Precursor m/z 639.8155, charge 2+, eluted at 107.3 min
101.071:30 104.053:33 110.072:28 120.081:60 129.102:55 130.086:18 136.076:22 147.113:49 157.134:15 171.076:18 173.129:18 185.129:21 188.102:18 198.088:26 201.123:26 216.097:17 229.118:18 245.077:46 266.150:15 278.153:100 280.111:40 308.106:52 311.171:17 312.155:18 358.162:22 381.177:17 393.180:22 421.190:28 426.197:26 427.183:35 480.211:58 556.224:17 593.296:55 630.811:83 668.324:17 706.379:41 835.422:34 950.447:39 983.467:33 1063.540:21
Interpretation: QSLDELLSDMK 0.99
PTMs: none; Molecular formula: C53H91N13O21S; Monoisotopic mass: 1277.6173 Da; Precursor mass error: -0.7 ppm; Explained intensity: 76%; Backbone bonds with an ion: 9 of 10; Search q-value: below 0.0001; From protein: Dynein heavy chain, cytoplasmic (NEMVEDRAFT_v1g241316, A7RXA1); Location: 1367-1377; Organism: Nematostella vectensis; Measured neutral mass: 1277.616 Da; Order not fixed by the main ion series: Q1-S2
Fragment ions:
101.071 30 a1
104.053 33 immonium M
110.072 28 ?
120.081 60 ?
129.102 55 y1-H2O
130.086 18 y1-NH3
136.076 22 ?
147.113 49 y1
157.134 15 ?
171.076 18 ?
173.129 18 int. SL-CO
185.129 21 ?
188.102 18 a2
198.088 26 b2-H2O
201.123 26 int. SL
216.097 17 b2
229.118 18 int. LD
245.077 46 int. DE
266.150 15 ?
278.153 100 y2
280.111 40 ?
308.106 52 ?
311.171 17 b3-H2O
312.155 18 b3-NH3
358.162 22 int. LDE
381.177 17 ?
393.180 22 y3
421.190 28 ?
426.197 26 b4-H2O
427.183 35 b4-NH3
480.211 58 y4
556.224 17 b5-NH3
593.296 55 y5
630.811 83 parent-H2O²⁺
668.324 17 b6-H2O
706.379 41 y6
835.422 34 y7
950.447 39 y8
983.467 33 b9-H2O
1063.540 21 y9

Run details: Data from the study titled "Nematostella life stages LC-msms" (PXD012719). organism=Nematostella vectensis. Proteins were subjected to digestion with trypsin. These are HCD spectra acquired on Q Exactive.